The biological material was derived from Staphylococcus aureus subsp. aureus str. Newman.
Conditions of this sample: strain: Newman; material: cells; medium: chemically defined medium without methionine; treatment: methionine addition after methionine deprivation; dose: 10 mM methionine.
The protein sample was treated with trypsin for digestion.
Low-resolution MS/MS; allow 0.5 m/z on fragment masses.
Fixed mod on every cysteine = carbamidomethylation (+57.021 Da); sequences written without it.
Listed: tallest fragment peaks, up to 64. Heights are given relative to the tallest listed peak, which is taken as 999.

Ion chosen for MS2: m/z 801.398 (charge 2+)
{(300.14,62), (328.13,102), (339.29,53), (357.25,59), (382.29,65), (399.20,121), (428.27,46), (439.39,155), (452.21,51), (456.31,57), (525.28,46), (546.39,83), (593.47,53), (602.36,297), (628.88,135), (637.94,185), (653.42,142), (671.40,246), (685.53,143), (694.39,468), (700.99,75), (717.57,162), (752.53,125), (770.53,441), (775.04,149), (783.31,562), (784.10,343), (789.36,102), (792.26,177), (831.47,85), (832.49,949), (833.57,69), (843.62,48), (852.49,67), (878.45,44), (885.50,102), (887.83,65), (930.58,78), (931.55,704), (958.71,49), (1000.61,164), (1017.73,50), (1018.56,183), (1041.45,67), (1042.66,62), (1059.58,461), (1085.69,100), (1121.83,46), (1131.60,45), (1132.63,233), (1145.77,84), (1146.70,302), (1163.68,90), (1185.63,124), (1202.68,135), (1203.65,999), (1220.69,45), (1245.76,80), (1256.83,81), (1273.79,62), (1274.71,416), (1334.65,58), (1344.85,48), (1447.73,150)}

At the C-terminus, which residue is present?
It is lysine (K).

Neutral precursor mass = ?
That works out to 1600.781 Da: (m/z − 1.00728) × 2.

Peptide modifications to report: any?
Yes, the peptide carries a heavy SILAC label on K15.

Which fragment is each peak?
1203.65 y11; 832.49 y7; 931.55 y8; 694.39 y13++; 1059.58 y9; 770.53 b8; 1274.71 y12; 1146.70 y10; 602.36 y5 or y11++; 671.40 b7; 637.94 y12++; 792.26 parent-H2O++; 1000.61 b10; 717.57 y6; 439.39 y4; 1447.73 b14; 685.53 y13-H2O++; 653.42 b7-H2O; 628.88 y12-H2O++; 1202.68 b12-H2O; 752.53 b8-H2O; 1185.63 y11-H2O; 399.20 b4; 328.13 b3; 885.50 b9; 1163.68 b11; 833.57 y7 13C; 300.14 a3; 1334.65 b13; 456.31 b5; 593.47 y11-H2O++; 525.28 b6-H2O; 428.27 a5; 1220.69 b12

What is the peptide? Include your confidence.
VDIAGSQVDDYGNIK[Label:13C(6)15N(2)] - very high, 99%

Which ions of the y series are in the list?
y4, y6, y7, y8, y9, y10, y11, y12 and y13.

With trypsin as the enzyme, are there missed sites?
Missed cleavages: none.

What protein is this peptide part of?
Serine-aspartate repeat-containing protein E (sdrE, O86489), residues 466 to 480.